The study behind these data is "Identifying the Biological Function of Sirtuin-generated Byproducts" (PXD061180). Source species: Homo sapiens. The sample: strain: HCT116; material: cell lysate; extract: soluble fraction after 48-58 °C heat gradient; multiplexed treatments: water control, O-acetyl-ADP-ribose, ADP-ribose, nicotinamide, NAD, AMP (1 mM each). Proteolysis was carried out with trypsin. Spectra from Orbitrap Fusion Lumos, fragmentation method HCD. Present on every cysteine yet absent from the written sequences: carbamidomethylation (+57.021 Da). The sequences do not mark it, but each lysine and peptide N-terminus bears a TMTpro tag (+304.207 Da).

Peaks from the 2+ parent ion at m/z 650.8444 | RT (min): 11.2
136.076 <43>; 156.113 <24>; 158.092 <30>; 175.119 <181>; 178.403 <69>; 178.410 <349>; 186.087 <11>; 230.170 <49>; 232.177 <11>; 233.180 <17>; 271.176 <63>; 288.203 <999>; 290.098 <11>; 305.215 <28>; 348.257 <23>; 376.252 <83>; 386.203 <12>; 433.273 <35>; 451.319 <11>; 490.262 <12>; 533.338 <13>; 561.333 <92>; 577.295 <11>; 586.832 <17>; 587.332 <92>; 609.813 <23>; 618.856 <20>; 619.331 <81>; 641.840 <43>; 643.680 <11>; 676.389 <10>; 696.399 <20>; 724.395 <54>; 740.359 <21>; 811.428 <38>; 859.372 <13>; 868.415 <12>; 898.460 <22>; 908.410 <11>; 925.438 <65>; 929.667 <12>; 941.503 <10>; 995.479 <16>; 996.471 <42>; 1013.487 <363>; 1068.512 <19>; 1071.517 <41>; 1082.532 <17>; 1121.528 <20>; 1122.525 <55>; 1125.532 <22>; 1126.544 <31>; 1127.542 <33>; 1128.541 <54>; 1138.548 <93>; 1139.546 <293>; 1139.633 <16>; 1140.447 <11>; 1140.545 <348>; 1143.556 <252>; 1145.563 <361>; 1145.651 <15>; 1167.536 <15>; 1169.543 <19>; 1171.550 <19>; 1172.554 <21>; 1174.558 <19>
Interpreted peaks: 175.12 is y1 +R; 288.20 is y2 +L; 490.26 is y4 +SD; 577.30 is y5 +S; 740.36 is y6 +Y; 868.42 is y7 +Q; 925.44 is y8 +G; 376.25 is b1 +A; 433.27 is b2 +G; 561.33 is b3 +Q; 724.40 is b4 +Y; 811.43 is b5 +S; 898.46 is b6 +S; 1013.49 is b7 +D; 158.09 is y1-NH3; 271.18 is y2-NH3; 386.20 is y3-NH3; 908.41 is y8-NH3; 995.48 is b7-H2O; 348.26 is a1; 533.34 is a3; 696.40 is a4; 641.84 is precursor-H2O 2+; 186.09 is int GQ; 290.10 is int SSD; 136.08 is imm Y; 305.22 is cleaved tag
ID: AGQYSSDLR (confidence 99%)
Modified residues: only the fixed ones | Error: -0.1 ppm | Explained intensity: 47% | Backbone bonds with an ion: 8 of 8 | Species: Bos taurus | Observed mass: 1299.674 Da | Stretches of unproven order: none